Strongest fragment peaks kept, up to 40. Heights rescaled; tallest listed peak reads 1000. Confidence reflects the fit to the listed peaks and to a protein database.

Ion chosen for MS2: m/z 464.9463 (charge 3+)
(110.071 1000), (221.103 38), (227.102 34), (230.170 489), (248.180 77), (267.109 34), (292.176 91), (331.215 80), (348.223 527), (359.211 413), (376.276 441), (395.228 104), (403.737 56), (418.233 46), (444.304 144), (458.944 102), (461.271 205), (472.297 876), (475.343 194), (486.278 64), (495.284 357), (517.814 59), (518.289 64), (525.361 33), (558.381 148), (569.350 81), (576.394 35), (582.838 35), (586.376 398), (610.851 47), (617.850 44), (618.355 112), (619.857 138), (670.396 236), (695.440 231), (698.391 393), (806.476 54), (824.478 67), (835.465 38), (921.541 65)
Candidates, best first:
1. (tmt)-EIPEYRK(tmt): 99%
PTMs: a TMT 6/10/11-plex tag on the N-terminus and a TMT 6/10/11-plex tag on K7; Calculated mass: 1391.8178 Da; Precursor mass error: -0.6 ppm; Matched intensity: 60%; Bonds covered: 5 of 6; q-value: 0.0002; Organism: Homo sapiens; Precursor neutral mass: 1391.817 Da; Residues whose order the peaks leave open: Y5-R6
Ions assigned:
m/z 376.276: y_1+
m/z 695.440: y_3+
m/z 348.223: y_3++
m/z 824.478: y_4+
m/z 921.541: y_5+
m/z 461.271: y_5++
m/z 517.814: y_6++
m/z 359.211: b_1+
m/z 472.297: b_2+
m/z 569.350: b_3+
m/z 698.391: b_4+
m/z 806.476: y_4-H2O+
m/z 403.737: y_4-H2O++
m/z 331.215: a_1+
m/z 444.304: a_2+
m/z 670.396: a_4+
m/z 458.944: parent-H2O+++
m/z 227.102: int. PE
m/z 230.170: cleaved tag

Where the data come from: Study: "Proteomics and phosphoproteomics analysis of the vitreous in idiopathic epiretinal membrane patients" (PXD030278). This one is from Homo sapiens. Proteins were cut into peptides with trypsin. The instrument was Orbitrap Exploris 480, and the fragmentation method was HCD.